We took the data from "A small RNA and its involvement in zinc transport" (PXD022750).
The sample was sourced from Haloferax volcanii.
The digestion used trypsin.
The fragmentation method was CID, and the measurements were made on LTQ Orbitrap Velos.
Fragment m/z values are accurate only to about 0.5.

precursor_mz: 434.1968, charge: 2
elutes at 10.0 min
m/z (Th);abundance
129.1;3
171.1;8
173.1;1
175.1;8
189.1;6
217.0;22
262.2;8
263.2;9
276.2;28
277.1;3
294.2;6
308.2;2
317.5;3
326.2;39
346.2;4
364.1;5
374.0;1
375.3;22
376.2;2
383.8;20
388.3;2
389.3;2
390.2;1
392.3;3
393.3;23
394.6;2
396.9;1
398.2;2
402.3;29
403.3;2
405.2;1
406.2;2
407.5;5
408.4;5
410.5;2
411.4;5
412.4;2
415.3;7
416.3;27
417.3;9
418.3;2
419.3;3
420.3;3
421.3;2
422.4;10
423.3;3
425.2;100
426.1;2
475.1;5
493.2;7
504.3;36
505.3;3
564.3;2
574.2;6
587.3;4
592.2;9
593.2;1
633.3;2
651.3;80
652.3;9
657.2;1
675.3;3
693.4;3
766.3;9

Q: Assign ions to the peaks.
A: precursor-18^2+ (425.2); y5 (651.3); y5^2+ (326.2); y4 (504.3); y2 (276.2); y3 (375.3); b2 (217.0); y6^2+ (383.8); y6 (766.3); b5 (592.2); y5 iso1 (652.3); y1 (175.1); b4 (493.2); b5-18 (574.2); a2 (189.1); b3 (364.1); b4-18 (475.1); b3-18 (346.2); b6-18 (675.3); b6 (693.4); y4 iso1 (505.3); y3 iso1 (376.2); y5-18 (633.3); a5 (564.3); b5 iso1 (593.2)

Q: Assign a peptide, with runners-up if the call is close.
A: TDM(ox)EVTR (confidence 0.99)